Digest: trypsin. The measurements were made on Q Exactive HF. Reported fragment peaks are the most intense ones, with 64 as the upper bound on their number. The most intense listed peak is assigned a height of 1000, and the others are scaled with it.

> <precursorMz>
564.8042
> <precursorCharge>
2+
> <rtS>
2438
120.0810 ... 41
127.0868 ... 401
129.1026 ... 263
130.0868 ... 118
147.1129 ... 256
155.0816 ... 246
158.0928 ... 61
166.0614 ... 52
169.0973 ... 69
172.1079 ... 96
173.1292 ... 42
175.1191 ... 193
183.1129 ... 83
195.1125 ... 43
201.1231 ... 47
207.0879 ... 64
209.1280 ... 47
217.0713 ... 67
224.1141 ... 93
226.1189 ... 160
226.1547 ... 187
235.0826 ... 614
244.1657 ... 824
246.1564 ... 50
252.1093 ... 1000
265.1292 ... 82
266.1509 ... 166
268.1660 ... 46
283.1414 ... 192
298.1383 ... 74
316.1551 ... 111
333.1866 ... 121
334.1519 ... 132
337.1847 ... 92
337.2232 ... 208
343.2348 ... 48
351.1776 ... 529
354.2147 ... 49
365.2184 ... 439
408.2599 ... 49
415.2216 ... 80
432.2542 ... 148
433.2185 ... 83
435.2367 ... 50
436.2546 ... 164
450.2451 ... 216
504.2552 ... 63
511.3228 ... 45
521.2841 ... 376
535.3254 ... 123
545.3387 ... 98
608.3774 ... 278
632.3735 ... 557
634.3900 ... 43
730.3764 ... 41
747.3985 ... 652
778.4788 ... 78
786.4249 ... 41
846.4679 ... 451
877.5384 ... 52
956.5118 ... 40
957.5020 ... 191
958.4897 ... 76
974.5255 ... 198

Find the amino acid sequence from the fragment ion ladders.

Neutral precursor mass: 1127.594 Da, from m/z 564.8042 at charge 2+.

Reading the y ions from the C-terminus, with water plus a proton (19.018) as the start:
y1 175.1191: +156.1013 = R
y2 246.1564: +71.0373 = A
y3 333.1866: +87.0302 = S
y4 432.2542: +99.0676 = V
y5 545.3387: +113.0845 = L/I
y6 632.3735: +87.0348 = S
y7 747.3985: +115.0250 = D
y8 846.4679: +99.0694 = V
y9 974.5255: +128.0576 = Q
The whole peptide (MH+) lies 154.08 above the last y ion, matching tentatively G + P, order unknown

Beginning at a proton (1.007), read the b ions from the N-terminus:
b2 155.0816: +154.0743 = tentatively G + P, order unknown
b3 283.1414: +128.0598 = Q

Together the steps give <154.0743>QVDSLVSAR, with each open stretch written as its mass. L is written for L/I.

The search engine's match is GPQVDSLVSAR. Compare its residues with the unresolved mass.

GP weighs 154.074, for the gap of 154.0743.
Total: 1127.593 Da calculated, 1127.594 Da from the precursor.

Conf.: 0.99
Fragment assignments:
y7 747.3985
y6 632.3735
y8 846.4679
a2 127.0868
b2 155.0816
y9 974.5255
y1 175.1191
b3 283.1414
y9-NH3 957.5020
y4 432.2542
y3 333.1866
y5 545.3387
b3-H2O 265.1292
y8-NH3^2 415.2216
y1-NH3 158.0928
y2 246.1564
y7-NH3 730.3764
y9-H2O 956.5118
Apparently also in the isolation window: NHVVAPPAVPK (2+, m/z 564.83): y1 147.1129, y2 244.1657, b2 252.1093, y3 343.2348, b3 351.1776, b4 450.2451, y5 511.3228, b5 521.2841, y6 608.3774, y8 778.4788, b8 786.4249